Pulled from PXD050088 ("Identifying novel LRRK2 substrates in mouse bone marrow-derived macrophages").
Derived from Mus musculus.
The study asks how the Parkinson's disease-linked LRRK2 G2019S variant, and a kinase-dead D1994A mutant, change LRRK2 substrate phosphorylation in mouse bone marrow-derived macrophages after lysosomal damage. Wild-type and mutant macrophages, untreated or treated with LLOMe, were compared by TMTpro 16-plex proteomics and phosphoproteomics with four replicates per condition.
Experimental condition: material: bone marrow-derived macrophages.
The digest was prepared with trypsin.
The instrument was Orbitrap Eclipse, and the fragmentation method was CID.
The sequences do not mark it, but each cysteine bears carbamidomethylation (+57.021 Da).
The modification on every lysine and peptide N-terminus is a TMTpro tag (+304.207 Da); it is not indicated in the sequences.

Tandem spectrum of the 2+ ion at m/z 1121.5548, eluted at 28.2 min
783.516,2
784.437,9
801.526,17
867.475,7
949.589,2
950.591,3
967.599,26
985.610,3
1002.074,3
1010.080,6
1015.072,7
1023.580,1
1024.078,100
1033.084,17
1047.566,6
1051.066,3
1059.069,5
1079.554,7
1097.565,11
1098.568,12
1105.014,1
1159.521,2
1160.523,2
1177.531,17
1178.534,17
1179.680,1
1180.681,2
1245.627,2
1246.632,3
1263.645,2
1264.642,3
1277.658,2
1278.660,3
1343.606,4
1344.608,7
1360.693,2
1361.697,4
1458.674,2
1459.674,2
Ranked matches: {"ARHDT(ph)PDPS(ph)PPRK": 0.90}
Calculated mass: 2241.0954 Da
Matched intensity: 39%
Protein: BUD13 homolog (Bud13, Q8R149)
Residues the ladder does not order: A1-D4, P6-D7, P8-S9, P10-K13
Peaks accounted for: 967.60: y(6)-H3PO4+ | 1178.53: b(7)+ isotope | 801.53: y(4)+ | 1177.53: b(7)+ | 784.44: b(4)+ | 1079.55: b(7)-H3PO4+ | 867.48: b(5)-H3PO4+ | 1047.57: y(6)-H2O+ | 1343.61: b(9)-H3PO4+ | 1278.66: y(8)+ isotope | 1459.67: y(9)+ isotope | 1277.66: y(8)+ | 783.52: y(4)-H2O+ | 1360.69: y(9)-H3PO4+ | 1160.52: b(7)-H2O+ isotope | 1458.67: y(9)+ | 1159.52: b(7)-H2O+ | 1179.68: y(8)-H3PO4+